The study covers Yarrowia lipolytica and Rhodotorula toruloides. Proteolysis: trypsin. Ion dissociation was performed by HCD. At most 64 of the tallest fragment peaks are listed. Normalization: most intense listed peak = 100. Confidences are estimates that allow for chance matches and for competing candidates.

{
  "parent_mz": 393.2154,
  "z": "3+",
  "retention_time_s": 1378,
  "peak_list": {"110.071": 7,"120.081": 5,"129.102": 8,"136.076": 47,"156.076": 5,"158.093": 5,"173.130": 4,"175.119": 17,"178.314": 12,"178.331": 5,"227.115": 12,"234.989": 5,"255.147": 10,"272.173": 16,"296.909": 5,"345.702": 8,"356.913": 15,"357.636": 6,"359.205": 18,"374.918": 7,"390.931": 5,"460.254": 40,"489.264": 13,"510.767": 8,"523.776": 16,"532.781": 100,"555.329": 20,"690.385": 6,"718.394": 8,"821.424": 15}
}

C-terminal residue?
Residue: arginine (R).

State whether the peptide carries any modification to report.
Nope.

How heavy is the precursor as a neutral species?
Neutral mass = 3 × (m/z − 1.00728) = 1176.624 Da.

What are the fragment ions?
  175.12 y1 +R
  272.17 y2 +P
  359.21 y3 +S
  460.25 y4 +T
  821.42 y7 +PTY
  489.26 y8++ +R
  532.78 y9++ +S
  555.33 b5
  718.39 b6 +Y
  158.09 y1-NH3
  255.15 y2-NH3
  523.78 y9-H2O++
  173.13 a2
  136.08 immonium Y

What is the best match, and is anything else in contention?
{"LSRPTYTSPR": "high, 99%"}

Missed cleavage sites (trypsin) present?
No missed cleavages.

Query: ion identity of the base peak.
The ion y9++ gives the peak at m/z 532.781; it corresponds to the last 9 residues (SRPTYTSPR), charge 2+.

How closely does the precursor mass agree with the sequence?
Theory gives m/z 393.2157; the error is then -0.6 ppm.

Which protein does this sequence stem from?
RING-type E3 ubiquitin transferase (RHTO0S_12e01794g, A0A061BA53, Rhodotorula toruloides), residues 735 to 744; the same sequence is also encoded elsewhere (other genes: 2).